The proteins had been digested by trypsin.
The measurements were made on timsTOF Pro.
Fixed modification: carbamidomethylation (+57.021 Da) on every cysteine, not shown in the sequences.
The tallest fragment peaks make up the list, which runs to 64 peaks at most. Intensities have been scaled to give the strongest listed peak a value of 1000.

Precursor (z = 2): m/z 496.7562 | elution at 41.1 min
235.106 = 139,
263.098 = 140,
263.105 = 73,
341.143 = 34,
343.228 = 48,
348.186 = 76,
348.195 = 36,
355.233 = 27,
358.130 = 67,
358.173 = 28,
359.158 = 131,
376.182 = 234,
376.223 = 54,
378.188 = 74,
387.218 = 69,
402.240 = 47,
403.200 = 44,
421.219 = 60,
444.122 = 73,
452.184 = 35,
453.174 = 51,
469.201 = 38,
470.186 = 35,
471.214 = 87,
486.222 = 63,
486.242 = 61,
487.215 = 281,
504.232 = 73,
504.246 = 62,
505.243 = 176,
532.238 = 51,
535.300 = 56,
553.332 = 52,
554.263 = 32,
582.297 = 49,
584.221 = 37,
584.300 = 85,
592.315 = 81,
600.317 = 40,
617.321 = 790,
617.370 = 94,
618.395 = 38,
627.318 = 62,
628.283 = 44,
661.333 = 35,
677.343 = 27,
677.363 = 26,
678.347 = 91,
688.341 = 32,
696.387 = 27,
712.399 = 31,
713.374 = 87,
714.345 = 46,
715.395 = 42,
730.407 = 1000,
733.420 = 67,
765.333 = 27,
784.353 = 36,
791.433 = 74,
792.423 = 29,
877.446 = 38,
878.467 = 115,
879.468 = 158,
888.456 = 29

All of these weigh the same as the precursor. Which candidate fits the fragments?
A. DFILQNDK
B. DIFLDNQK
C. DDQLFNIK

A - DFILQNDK. b and y ions with a match: 5 for A, 3 for B and 0 for C.

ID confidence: 0.95
Fragment assignments:
a2	235.106
b2	263.105
a3	348.195
internal-ILQ	355.233
b3-18	358.173
y3-17	359.158
b3	376.182
y4-18	486.222
y4-17	487.215
y4	504.246
b5	617.321
y6-18	712.399
b6-18	713.374
b6-17	714.345
y6	730.407